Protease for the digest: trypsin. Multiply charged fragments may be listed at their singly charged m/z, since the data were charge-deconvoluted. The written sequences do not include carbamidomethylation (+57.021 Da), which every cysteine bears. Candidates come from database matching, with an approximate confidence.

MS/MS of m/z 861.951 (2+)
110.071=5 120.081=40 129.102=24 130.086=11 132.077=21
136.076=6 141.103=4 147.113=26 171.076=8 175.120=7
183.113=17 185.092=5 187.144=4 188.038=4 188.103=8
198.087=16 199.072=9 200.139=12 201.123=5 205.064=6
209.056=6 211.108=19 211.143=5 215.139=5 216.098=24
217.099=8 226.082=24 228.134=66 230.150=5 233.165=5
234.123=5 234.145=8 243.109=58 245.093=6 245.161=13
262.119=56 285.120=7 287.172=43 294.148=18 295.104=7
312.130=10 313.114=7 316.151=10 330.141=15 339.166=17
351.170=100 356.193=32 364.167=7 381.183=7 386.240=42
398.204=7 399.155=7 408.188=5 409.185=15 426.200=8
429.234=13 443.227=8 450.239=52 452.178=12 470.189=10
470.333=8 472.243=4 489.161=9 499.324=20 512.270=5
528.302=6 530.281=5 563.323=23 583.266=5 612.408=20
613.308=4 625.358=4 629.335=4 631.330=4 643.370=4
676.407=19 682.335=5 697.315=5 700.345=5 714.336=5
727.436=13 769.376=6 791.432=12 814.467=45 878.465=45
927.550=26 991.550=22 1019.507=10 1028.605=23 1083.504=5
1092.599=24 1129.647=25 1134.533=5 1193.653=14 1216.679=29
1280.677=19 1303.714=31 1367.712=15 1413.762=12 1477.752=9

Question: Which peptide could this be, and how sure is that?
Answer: INQSSTTLSDLLVGM[+15.9949]K
Reliability: 99%
Could also be: none close

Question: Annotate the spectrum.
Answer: y1 +K = 147.113, y2 +M[+15.9949] = 294.148, y3 +G = 351.170, y4 +V = 450.239, y5 +L = 563.323, y6 +L = 676.407, y7 +D = 791.432, y8 +S = 878.465, y9 +L = 991.550, y10 +T = 1092.599, y11 +T = 1193.653, y12 +S = 1280.677, y13 +S = 1367.712, b2 +IN = 228.134, b3 +Q = 356.193, b4 +S = 443.227, y1-H2O = 129.102, y1-NH3 = 130.086, y2-CH4SO = 230.150, y3-CH4SO = 287.172, y4-CH4SO = 386.240, y5-CH4SO = 499.324, y6-CH4SO = 612.408, y7-CH4SO = 727.436, y8-CH4SO = 814.467, y9-CH4SO = 927.550, y10-CH4SO = 1028.605, y11-CH4SO = 1129.647, y12-CH4SO = 1216.679, y13-CH4SO = 1303.714, y14-H2O = 1477.752, b2-NH3 = 211.108, b3-NH3 = 339.166, b4-NH3 = 426.200, b7-H2O = 714.336, a2 = 200.139, internal NQS-H2O = 312.130, internal LSD = 316.151, internal NQS = 330.141, internal LSDL = 429.234

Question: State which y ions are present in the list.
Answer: y1, y2, y3, y4, y5, y6, y7, y8, y9, y10, y11, y12 and y13.

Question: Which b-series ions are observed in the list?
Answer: b2, b3 and b4.